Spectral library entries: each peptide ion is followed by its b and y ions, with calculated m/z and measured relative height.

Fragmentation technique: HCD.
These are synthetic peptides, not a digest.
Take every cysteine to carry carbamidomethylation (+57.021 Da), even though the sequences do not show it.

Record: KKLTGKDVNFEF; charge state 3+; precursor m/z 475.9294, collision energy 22
mz 630.851 intens 100 <b11++>
mz 166.086 intens 64 <y1>
mz 566.330 intens 40 <b10++>
mz 492.795 intens 12 <b9++>
mz 435.774 intens 3 <b8++>
mz 129.102 intens 2 <b2++>
mz 295.129 intens 2 <y2>
mz 257.197 intens 1 <b2>
mz 370.281 intens 1 <b3>
mz 471.329 intens 1 <b4>

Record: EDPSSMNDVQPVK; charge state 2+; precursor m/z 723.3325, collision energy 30
mz 601.298 intens 100 <y11++>
mz 343.234 intens 53 <y3>
mz 1017.503 intens 35 <y9>
mz 1104.535 intens 29 <y10>
mz 799.431 intens 27 <y7>
mz 930.471 intens 21 <y8>
mz 1201.588 intens 16 <y11>
mz 147.113 intens 15 <y1>
mz 570.361 intens 9 <y5>
mz 685.388 intens 8 <y6>
mz 245.077 intens 7 <b2>
mz 471.293 intens 6 <y4>
mz 246.181 intens 2 <y2>
mz 658.811 intens 1 <y12++>

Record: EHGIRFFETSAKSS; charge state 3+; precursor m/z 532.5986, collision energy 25
mz 665.344 intens 100 <y12++>
mz 267.109 intens 53 <b2>
mz 193.082 intens 45 <y2>
mz 580.294 intens 24 <y6>
mz 508.751 intens 10 <b8++>
mz 444.230 intens 9 <b7++>
mz 479.246 intens 9 <y5>
mz 702.357 intens 9 <b12++>
mz 638.309 intens 8 <b11++>
mz 559.275 intens 7 <b9++>
mz 602.791 intens 7 <b10++>
mz 636.833 intens 7 <y11++>
mz 106.050 intens 6 <y1>
mz 321.177 intens 6 <y3>
mz 709.336 intens 5 <y7>
mz 290.650 intens 4 <y6++>
mz 324.130 intens 4 <b3>
mz 392.214 intens 4 <y4>
mz 1275.612 intens 4 <b11>
mz 887.452 intens 3 <b7>
mz 297.161 intens 2 <b5++>
mz 370.696 intens 2 <b6++>
mz 437.214 intens 2 <b4>
mz 502.240 intens 1 <y9++>
mz 593.315 intens 1 <b5>
mz 856.405 intens 1 <y8>
mz 1016.495 intens 1 <b8>
mz 1204.575 intens 1 <b10>

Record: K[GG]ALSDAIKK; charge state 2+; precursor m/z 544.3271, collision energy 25
mz 774.472 intens 100 <y7>
mz 813.446 intens 78 <b7>
mz 427.266 intens 50 <b3>
mz 661.388 intens 42 <y6>
mz 147.113 intens 39 <y1>
mz 314.182 intens 38 <b2>
mz 941.541 intens 35 <b8>
mz 275.208 intens 34 <y2>
mz 845.509 intens 31 <y8>
mz 459.329 intens 25 <y4>
mz 629.325 intens 23 <b5>
mz 700.362 intens 9 <b6>
mz 574.356 intens 7 <y5>

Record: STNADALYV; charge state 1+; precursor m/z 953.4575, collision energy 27
mz 673.315 intens 100 <b7>
mz 560.231 intens 71 <b6>
mz 836.378 intens 49 <b8>
mz 489.194 intens 24 <b5>
mz 374.167 intens 19 <b4>
mz 281.150 intens 8 <y2>